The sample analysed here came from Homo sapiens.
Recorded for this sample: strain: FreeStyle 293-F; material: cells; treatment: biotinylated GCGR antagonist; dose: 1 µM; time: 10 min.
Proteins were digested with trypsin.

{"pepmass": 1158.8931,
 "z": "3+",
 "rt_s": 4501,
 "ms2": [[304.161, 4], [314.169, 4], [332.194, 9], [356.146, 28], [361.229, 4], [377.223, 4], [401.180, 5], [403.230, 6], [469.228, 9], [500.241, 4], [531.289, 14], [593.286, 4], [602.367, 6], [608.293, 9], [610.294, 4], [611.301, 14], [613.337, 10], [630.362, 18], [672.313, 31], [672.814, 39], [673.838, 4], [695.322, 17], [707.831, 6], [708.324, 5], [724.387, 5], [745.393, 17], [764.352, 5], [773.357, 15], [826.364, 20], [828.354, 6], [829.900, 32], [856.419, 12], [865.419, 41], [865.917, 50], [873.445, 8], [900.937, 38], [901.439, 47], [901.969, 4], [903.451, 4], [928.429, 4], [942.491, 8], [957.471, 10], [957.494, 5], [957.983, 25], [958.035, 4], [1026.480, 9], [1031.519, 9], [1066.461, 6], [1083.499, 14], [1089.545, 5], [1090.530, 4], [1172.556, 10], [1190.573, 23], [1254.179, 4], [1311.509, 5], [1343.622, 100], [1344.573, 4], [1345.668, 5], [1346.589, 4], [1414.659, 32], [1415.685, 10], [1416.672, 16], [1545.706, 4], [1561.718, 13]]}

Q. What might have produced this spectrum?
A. IFVGNVDGADTTPEELAALFAPYGTVMSC(+57.02)AVMK
Confidence: 99%

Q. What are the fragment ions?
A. 377.22 y3 +VMK | 608.29 y5 +C(+57.02)A | 695.32 y6 +S | 826.36 y7 +M | 1026.48 y9 +TV | 1083.50 y10 +G | 1343.62 y12 +PY | 672.31 y12++ | 1414.66 y13 +A | 707.83 y13++ | 1561.72 y14 +F | 531.29 b5 | 630.36 b6 +V | 745.39 b7 +D | 873.45 b9 +GA | 1190.57 b12 +DTT | 1416.67 b14 +PE | 1545.71 b15 +E | 1066.46 y10-NH3 | 613.34 b6-NH3 | 856.42 b9-NH3 | 1172.56 b12-H2O | 602.37 a6 | 356.15 int(PEE) | 469.23 int(PEEL) | 611.30 int(PEELAA) | 672.81 y12++ 13C

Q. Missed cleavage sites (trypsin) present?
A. None were missed.